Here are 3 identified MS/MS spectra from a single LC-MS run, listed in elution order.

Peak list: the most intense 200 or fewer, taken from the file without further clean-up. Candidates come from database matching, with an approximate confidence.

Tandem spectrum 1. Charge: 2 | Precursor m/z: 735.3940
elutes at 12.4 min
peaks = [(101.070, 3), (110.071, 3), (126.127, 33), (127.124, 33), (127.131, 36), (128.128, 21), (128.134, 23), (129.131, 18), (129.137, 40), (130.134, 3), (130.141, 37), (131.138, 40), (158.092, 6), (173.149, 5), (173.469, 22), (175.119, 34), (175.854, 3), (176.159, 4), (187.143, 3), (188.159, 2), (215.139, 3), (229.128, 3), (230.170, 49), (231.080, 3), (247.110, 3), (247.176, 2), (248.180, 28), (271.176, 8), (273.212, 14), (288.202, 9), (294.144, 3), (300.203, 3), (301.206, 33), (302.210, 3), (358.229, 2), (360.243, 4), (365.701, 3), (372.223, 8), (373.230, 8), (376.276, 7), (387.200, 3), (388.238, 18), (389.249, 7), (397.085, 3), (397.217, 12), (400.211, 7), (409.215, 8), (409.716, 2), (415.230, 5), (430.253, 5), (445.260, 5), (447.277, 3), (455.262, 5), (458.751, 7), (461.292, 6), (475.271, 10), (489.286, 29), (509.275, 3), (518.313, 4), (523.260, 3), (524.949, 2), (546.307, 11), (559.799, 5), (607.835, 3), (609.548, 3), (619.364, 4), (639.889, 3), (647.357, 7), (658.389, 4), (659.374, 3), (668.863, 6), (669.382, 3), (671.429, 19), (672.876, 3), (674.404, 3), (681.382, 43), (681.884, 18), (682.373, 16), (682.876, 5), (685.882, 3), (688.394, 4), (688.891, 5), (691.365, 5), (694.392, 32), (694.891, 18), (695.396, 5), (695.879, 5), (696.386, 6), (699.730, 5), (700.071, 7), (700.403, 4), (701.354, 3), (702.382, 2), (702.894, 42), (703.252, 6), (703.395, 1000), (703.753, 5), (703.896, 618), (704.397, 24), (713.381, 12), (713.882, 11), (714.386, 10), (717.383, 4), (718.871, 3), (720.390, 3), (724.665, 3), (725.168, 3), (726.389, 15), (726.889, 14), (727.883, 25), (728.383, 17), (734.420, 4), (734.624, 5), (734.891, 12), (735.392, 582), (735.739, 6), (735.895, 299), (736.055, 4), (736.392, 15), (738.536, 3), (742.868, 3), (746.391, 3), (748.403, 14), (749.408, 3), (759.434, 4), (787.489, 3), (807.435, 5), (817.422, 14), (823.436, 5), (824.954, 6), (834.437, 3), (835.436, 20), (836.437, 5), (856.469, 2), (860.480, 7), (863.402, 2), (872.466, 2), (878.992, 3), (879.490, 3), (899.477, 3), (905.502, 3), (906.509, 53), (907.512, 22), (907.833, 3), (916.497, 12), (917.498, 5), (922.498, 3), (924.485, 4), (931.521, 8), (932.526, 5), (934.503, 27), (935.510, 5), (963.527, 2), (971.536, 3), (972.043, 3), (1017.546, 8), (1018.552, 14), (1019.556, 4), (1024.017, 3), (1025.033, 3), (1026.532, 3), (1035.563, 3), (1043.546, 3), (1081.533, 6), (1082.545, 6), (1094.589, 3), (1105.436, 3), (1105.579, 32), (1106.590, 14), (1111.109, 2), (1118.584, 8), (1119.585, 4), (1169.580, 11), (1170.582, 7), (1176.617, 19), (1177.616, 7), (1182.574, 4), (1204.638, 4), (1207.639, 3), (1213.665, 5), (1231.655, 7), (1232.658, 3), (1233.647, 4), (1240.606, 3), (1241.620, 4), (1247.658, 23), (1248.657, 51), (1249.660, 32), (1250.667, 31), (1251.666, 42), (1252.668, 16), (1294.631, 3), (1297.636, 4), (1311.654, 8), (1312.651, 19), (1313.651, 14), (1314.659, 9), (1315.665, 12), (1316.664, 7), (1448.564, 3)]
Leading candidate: [+229.1629]-ASSATTSVM[+15.9949]TLR (good)
Formula: C57[13C]4H109N16[15N]O22S
Precursor mass error: -1.6 ppm
Share of listed intensity explained: 77%
Bonds covered: 11 of 11
Fragment ions: 175.119 is y1 | 288.202 is y2 | 389.249 is y3 | 823.436 is y7 | 924.485 is y8 | 1082.545 is y10 | 1169.580 is y11 | 301.206 is b1 | 388.238 is b2 | 475.271 is b3 | 546.307 is b4 | 647.357 is b5 | 748.403 is b6 | 835.436 is b7 | 934.503 is b8 | 1081.533 is b9 | 158.092 is y1-NH3 | 271.176 is y2-NH3 | 372.223 is y3-NH3 | 658.389 is y6-CH4SO | 759.434 is y7-CH4SO | 860.480 is y8-CH4SO | 931.521 is y9-CH4SO | 1018.552 is y10-CH4SO | 1105.579 is y11-CH4SO | 817.422 is b7-H2O | 916.497 is b8-H2O | 1017.546 is b9-CH4SO | 1118.584 is b10-CH4SO | 273.212 is a1 | 360.243 is a2 | 447.277 is a3 | 518.313 is a4 | 619.364 is a5 | 807.435 is a7 | 906.509 is a8 | 703.395 is precursor-CH4SO^2 | 726.389 is precursor-H2O^2 | 735.392 is precursor^2 | 230.170 is whole tag | 126.127 is reporter | 127.124 is reporter | 127.131 is reporter | 128.128 is reporter | 128.134 is reporter | 129.131 is reporter | 129.137 is reporter | 130.134 is reporter | 130.141 is reporter | 131.138 is reporter | 302.210 is b1 isotope | 703.896 is precursor-CH4SO^2 isotope | 704.397 is precursor-CH4SO^2 2nd isotope | 726.889 is precursor-H2O^2 isotope | 735.895 is precursor^2 isotope | 736.392 is precursor^2 2nd isotope | 749.408 is b6 isotope | 836.437 is b7 isotope | 907.512 is a8 isotope | 917.498 is b8-H2O isotope | 932.526 is y9-CH4SO isotope | 935.510 is b8 isotope | 1019.556 is y10-CH4SO isotope | 1106.590 is y11-CH4SO isotope | 1119.585 is b10-CH4SO isotope | 1170.582 is y11 isotope

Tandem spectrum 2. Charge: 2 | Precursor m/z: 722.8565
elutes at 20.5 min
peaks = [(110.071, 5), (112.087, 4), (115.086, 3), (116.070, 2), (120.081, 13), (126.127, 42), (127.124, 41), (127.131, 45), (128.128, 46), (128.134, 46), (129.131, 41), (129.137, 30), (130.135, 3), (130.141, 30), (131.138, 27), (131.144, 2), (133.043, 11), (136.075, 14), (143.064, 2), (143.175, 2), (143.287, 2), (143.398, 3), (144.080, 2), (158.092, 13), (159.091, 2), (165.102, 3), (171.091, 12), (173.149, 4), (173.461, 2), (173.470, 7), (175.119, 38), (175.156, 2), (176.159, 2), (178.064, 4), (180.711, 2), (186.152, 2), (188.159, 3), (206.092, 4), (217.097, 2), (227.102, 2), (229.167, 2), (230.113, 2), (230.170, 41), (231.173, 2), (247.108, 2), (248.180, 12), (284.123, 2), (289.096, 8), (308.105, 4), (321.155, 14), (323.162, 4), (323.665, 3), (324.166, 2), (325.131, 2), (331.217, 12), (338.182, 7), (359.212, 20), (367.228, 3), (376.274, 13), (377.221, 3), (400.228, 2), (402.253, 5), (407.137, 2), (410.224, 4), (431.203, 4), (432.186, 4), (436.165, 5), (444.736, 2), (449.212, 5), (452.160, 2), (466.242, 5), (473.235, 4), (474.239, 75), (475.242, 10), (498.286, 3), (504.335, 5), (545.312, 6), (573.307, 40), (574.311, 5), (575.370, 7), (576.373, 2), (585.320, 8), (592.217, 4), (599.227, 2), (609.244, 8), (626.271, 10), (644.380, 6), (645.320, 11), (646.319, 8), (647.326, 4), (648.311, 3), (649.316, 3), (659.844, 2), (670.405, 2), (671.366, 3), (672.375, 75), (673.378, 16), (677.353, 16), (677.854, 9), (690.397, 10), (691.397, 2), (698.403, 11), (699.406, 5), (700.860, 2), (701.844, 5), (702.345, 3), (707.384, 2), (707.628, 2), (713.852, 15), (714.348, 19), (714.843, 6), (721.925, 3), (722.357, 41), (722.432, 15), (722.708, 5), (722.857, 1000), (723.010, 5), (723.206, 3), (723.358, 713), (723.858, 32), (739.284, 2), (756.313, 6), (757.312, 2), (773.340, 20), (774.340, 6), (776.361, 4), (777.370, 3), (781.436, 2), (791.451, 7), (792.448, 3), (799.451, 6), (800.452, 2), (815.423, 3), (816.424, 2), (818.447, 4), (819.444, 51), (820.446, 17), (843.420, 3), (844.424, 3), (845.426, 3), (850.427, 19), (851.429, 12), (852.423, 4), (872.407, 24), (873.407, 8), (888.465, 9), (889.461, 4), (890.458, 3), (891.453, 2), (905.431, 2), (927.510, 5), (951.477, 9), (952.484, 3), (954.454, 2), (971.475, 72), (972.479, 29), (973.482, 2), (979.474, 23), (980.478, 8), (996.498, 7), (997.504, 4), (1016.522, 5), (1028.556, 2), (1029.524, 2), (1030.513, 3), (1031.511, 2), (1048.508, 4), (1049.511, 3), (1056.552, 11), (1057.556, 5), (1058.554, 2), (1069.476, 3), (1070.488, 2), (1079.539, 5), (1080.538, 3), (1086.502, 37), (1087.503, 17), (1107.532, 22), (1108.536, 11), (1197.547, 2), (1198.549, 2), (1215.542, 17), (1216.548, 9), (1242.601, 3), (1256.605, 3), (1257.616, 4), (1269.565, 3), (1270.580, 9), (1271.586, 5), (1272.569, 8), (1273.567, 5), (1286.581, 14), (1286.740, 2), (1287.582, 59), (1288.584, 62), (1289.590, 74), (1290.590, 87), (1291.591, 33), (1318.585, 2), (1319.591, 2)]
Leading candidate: [+229.1629]-EDVVFC[+57.0215]QYR (firm)
Formula: C61[13C]4H98N15[15N]O19S
Precursor mass error: -2.4 ppm
Share of listed intensity explained: 77%
Bonds covered: 8 of 8
Fragment ions: 175.119 is y1 | 338.182 is y2 | 466.242 is y3 | 626.271 is y4 | 773.340 is y5 | 872.407 is y6 | 971.475 is y7 | 1086.502 is y8 | 359.212 is b1 | 474.239 is b2 | 573.307 is b3 | 672.375 is b4 | 819.444 is b5 | 979.474 is b6 | 1107.532 is b7 | 158.092 is y1-NH3 | 321.155 is y2-NH3 | 449.212 is y3-NH3 | 609.244 is y4-NH3 | 756.313 is y5-NH3 | 954.454 is y7-NH3 | 1069.476 is y8-NH3 | 331.217 is a1 | 545.312 is a3 | 644.380 is a4 | 791.451 is a5 | 951.477 is a6 | 1079.539 is a7 | 713.852 is precursor-H2O^2 | 714.348 is precursor-NH3^2 | 722.857 is precursor^2 | 289.096 is internal C[+57.0215]Q | 308.105 is internal FC[+57.0215] | 436.165 is internal FC[+57.0215]Q | 452.160 is internal C[+57.0215]QY | 599.227 is internal FC[+57.0215]QY | 112.087 is immonium R-NH3 | 120.081 is immonium F | 133.043 is immonium C(cam) | 136.075 is immonium Y | 230.170 is whole tag | 126.127 is reporter | 127.124 is reporter | 127.131 is reporter | 128.128 is reporter | 128.134 is reporter | 129.131 is reporter | 129.137 is reporter | 130.135 is reporter | 130.141 is reporter | 131.138 is reporter | 131.144 is reporter | 231.173 is whole tag isotope | 475.242 is b2 isotope | 574.311 is b3 isotope | 673.378 is b4 isotope | 723.358 is precursor^2 isotope | 723.858 is precursor^2 2nd isotope | 757.312 is y5-NH3 isotope | 774.340 is y5 isotope | 792.448 is a5 isotope | 820.446 is b5 isotope | 873.407 is y6 isotope | 952.484 is a6 isotope | 972.479 is y7 isotope | 973.482 is y7 2nd isotope | 980.478 is b6 isotope | 1070.488 is y8-NH3 isotope | 1080.538 is a7 isotope | 1087.503 is y8 isotope | 1108.536 is b7 isotope
Likely co-fragmented peptide: [+229.1629]-HYDPTPEGM[+15.9949]IQSWAER/3 at m/z 721.34, with 645.320 is b3 | 648.311 is y5 | 843.420 is b5 | 1273.567 is b9

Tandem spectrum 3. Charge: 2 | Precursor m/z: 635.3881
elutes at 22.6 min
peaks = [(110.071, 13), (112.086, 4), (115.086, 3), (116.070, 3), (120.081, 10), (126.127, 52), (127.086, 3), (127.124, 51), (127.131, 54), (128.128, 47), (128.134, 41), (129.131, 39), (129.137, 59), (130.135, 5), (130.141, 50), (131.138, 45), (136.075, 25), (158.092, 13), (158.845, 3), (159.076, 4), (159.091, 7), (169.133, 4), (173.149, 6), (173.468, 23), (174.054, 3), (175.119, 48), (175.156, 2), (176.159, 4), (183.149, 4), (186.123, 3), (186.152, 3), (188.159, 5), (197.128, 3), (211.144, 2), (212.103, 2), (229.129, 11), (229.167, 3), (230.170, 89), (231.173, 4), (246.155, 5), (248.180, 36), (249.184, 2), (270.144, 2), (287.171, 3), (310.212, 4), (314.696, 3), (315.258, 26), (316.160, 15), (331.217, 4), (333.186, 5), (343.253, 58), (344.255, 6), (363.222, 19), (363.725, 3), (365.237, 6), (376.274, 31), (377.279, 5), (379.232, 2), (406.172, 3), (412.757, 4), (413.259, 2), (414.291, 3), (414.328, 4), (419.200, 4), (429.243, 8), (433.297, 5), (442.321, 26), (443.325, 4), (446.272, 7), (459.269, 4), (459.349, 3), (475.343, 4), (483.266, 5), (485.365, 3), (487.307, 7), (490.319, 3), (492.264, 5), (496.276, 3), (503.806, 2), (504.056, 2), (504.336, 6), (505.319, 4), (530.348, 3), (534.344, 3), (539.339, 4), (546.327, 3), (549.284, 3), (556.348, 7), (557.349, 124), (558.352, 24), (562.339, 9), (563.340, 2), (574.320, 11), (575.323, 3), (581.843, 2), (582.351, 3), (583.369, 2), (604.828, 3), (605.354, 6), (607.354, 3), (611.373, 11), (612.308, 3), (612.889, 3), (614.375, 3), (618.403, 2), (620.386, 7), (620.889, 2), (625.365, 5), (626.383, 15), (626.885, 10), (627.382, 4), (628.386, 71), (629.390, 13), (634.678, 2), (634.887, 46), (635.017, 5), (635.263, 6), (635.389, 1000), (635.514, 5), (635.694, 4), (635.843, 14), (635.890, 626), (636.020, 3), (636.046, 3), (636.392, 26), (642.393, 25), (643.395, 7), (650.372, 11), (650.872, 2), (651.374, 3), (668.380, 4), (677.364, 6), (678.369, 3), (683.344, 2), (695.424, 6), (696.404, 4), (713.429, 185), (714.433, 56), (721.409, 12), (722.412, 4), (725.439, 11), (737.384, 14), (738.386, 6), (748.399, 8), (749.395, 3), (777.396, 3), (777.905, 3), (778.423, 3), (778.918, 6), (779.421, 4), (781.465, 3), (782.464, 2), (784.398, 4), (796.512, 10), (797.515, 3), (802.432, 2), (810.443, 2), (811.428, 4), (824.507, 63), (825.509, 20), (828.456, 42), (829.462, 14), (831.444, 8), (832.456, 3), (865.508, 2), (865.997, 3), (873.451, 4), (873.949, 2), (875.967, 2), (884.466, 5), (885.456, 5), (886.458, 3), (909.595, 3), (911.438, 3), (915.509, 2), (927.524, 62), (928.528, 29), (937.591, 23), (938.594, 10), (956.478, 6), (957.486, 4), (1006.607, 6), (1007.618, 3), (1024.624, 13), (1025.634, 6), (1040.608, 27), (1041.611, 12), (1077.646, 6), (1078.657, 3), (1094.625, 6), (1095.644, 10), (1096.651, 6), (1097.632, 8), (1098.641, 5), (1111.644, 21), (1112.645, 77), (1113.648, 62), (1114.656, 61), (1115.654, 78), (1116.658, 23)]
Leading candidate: [+229.1629]-LVDAPVLSAR (firm)
Formula: C54[13C]4H101N14[15N]O16
Precursor mass error: -3.1 ppm
Share of listed intensity explained: 61%
Bonds covered: 9 of 9
Fragment ions: 175.119 is y1 | 246.155 is y2 | 333.186 is y3 | 446.272 is y4 | 642.393 is y6 | 713.429 is y7 | 828.456 is y8 | 927.524 is y9 | 343.253 is b1 | 442.321 is b2 | 557.349 is b3 | 628.386 is b4 | 725.439 is b5 | 824.507 is b6 | 937.591 is b7 | 1024.624 is b8 | 158.092 is y1-NH3 | 229.129 is y2-NH3 | 316.160 is y3-NH3 | 429.243 is y4-NH3 | 625.365 is y6-NH3 | 695.424 is y7-H2O | 696.404 is y7-NH3 | 810.443 is y8-H2O | 811.428 is y8-NH3 | 539.339 is b3-H2O | 1006.607 is b8-H2O | 1077.646 is b9-H2O | 315.258 is a1 | 414.328 is a2 | 796.512 is a6 | 909.595 is a7 | 626.383 is precursor-H2O^2 | 635.389 is precursor^2 | 159.076 is internal SA | 169.133 is internal PV-CO | 197.128 is internal PV | 310.212 is internal PVL | 112.086 is immonium R-NH3 | 230.170 is whole tag | 126.127 is reporter | 127.124 is reporter | 127.131 is reporter | 128.128 is reporter | 128.134 is reporter | 129.131 is reporter | 129.137 is reporter | 130.135 is reporter | 130.141 is reporter | 131.138 is reporter | 231.173 is whole tag isotope | 344.255 is b1 isotope | 443.325 is b2 isotope | 558.352 is b3 isotope | 626.885 is precursor-H2O^2 isotope | 627.382 is precursor-H2O^2 2nd isotope | 629.390 is b4 isotope | 643.395 is y6 isotope | 714.433 is y7 isotope | 797.515 is a6 isotope | 825.509 is b6 isotope | 829.462 is y8 isotope | 928.528 is y9 isotope | 938.594 is b7 isotope | 1007.618 is b8-H2O isotope | 1025.634 is b8 isotope | 1078.657 is b9-H2O isotope

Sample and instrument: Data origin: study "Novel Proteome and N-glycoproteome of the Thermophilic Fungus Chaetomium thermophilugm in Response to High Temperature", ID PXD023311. Species of origin: Thermochaetoides thermophila. Sample conditions: strain: CGMCC 3.17990; material: mycelium; medium: CCM medium; time: 3 days growth; temperature: 30, 50 and 55 °C mixed in one TMT set; fraction: 13. Proteins were digested with trypsin. The instrument in this experiment was Q Exactive Plus; ions were fragmented by HCD.